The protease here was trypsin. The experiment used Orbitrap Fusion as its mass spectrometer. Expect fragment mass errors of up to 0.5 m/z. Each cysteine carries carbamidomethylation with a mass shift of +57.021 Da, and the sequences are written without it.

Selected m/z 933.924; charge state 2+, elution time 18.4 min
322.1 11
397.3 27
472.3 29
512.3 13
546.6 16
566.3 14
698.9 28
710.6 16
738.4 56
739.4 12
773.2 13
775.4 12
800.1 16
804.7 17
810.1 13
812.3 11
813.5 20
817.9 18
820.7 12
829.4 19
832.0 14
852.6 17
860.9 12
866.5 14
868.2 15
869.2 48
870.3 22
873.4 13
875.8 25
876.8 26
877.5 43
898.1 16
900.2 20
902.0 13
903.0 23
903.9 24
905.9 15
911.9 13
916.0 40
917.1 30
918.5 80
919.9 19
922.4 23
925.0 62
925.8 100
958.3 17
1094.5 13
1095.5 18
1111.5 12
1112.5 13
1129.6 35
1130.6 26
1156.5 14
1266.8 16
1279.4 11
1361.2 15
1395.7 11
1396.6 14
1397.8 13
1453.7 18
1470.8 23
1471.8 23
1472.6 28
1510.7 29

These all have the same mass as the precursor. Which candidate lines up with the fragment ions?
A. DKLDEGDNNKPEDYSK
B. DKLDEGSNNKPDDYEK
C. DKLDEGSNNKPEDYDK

A fits best. Matching b and y ions: 15 for A, 7 for B and 7 for C.

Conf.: 99%
Annotated peaks: 397.3 y3+, 472.3 b4+, 512.3 y4+, 738.4 y6+, 739.4 y6+ M+1, 866.5 y7+, 925.0 parent-H2O++, 1094.5 y9+, 1111.5 b10-H2O+, 1112.5 b10-NH3+, 1129.6 b10+, 1130.6 b10+ M+1, 1395.7 y12+, 1453.7 b13-NH3+, 1470.8 b13+, 1471.8 b13+ M+1, 1510.7 y13+